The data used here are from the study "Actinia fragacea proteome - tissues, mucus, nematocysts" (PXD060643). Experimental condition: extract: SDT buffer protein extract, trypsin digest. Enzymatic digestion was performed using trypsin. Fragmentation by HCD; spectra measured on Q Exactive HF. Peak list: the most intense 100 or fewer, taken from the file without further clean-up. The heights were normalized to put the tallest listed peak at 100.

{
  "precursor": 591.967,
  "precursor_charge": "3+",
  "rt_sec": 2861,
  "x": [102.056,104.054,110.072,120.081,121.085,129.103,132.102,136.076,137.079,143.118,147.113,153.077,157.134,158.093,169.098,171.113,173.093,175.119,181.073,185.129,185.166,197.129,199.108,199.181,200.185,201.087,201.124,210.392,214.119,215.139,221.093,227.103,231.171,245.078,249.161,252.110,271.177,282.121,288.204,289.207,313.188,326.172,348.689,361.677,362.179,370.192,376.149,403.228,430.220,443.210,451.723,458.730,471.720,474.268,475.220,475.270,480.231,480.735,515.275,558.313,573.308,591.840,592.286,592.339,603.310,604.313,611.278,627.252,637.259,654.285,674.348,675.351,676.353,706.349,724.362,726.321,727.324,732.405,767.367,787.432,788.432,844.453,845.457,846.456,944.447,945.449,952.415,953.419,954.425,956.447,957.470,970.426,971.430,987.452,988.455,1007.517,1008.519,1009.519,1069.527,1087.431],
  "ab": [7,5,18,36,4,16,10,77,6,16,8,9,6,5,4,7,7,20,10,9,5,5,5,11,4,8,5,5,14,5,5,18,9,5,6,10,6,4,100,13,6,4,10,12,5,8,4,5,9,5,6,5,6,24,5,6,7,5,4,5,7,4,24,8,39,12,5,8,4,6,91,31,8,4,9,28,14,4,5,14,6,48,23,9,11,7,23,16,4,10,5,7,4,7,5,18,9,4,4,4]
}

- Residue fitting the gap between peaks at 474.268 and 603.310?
  The residue matching the gap of 129.042 is glutamate (E), residue mass 129.043.

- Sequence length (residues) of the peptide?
  Its length is 15 residues.

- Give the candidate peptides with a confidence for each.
  [Carbamyl]-HTKDEIYGIAEADLR (confidence 85%); else anything else (confidence 15%)

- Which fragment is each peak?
  immonium E (102.056) | immonium H (110.072) | immonium Y (136.076) | immonium Y M+1 (137.079) | internal GI-CO (143.118) | a1 (153.077) | internal IA-CO (157.134) | y1-NH3 (158.093) | internal GI (171.113) | internal AE-CO (173.093) | y1 (175.119) | b1 (181.073) | internal IA (185.129) | internal AE (201.087) | internal YG (221.093) | internal DE (245.078) | y2-NH3 (271.177) | b2 (282.121) | y2 (288.204) | y2 M+1 (289.207) | y3 (403.228) | y4 (474.268) | y4 M+1 (475.270) | y5 (603.310) | y5 M+1 (604.313) | b5-NH3 (637.259) | b5 (654.285) | y6 (674.348) | y6 M+1 (675.351) | y6 M+2 (676.353) | b6 (767.367) | y7 (787.432) | y7 M+1 (788.432) | y8 (844.453) | y8 M+1 (845.457) | y8 M+2 (846.456) | b8-NH3 (970.426) | b8-NH3 M+1 (971.430) | b8 (987.452) | b8 M+1 (988.455) | y9 (1007.517) | y9 M+1 (1008.519) | y9 M+2 (1009.519)

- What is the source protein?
  Failed axon connections homolog (LOC116292858, A0A6P8HM51, Actinia tenebrosa), residues 215 to 229.

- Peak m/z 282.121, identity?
  m/z 282.121 = b2; the first 2 residues (HT), charge 1+.

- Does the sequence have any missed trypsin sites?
  The count is 1, after K3.